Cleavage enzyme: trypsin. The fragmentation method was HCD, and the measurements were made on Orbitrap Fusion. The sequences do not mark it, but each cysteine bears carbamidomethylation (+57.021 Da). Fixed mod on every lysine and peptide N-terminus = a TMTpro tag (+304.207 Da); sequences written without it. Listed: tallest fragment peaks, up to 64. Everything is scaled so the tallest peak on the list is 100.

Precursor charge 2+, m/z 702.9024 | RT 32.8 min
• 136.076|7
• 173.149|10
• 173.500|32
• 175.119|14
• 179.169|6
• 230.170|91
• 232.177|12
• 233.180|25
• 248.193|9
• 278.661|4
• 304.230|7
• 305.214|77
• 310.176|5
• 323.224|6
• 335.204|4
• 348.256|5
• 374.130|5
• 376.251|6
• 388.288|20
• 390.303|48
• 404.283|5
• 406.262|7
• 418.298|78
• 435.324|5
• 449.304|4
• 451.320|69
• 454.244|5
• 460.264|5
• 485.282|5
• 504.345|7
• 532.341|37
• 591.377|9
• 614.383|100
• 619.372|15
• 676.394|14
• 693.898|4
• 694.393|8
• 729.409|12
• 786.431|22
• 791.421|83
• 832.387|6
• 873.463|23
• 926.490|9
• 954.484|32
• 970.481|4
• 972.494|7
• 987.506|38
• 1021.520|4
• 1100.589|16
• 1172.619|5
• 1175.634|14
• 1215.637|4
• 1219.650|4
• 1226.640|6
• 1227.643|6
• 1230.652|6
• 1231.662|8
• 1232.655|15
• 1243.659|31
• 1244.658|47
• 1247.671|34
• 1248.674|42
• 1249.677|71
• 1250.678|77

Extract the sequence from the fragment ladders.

The precursor at m/z 702.9024 with charge 2+ has a neutral mass of 1403.790 Da.

y-ion ladder, read starting at the C-terminus, from H2O plus a proton (19.018):
y1 451.320: +432.302 = K(+304.21)
y2 614.383: +163.063 = Y
y3 729.409: +115.026 = D
y4 786.431: +57.022 = G
y5 873.463: +87.032 = S
y6 987.506: +114.043 = N
Last y -> MH+ (whole peptide): 417.29 = L/I with the terminal +304.21

Reading from the N-terminal end, the b series starts at a proton (1.007):
b1 418.298: +417.291 = L/I with the terminal +304.21
b2 532.341: +114.043 = N
b3 619.372: +87.031 = S
b4 676.394: +57.022 = G
b5 791.421: +115.027 = D
b6 954.484: +163.063 = Y
(MH+ - H2O) less the final b ion: 432.30 = K(+304.21)

Peptide matched to the spectrum: LNSGDYK, computed mass 1403.791 Da. Telling L from I takes more than these masses.

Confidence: 0.99
Identified fragments: 136.076 (immonium Y); 305.214 (tag ion); 374.130 (int. NSGD); 390.303 (a1); 418.298 (b1); 451.320 (y1); 504.345 (a2); 532.341 (b2); 591.377 (a3); 614.383 (y2); 619.372 (b3); 676.394 (b4); 693.898 (precursor-H2O++); 694.393 (precursor-NH3++); 729.409 (y3); 786.431 (y4); 791.421 (b5); 873.463 (y5); 926.490 (a6); 954.484 (b6); 970.481 (y6-NH3); 987.506 (y6)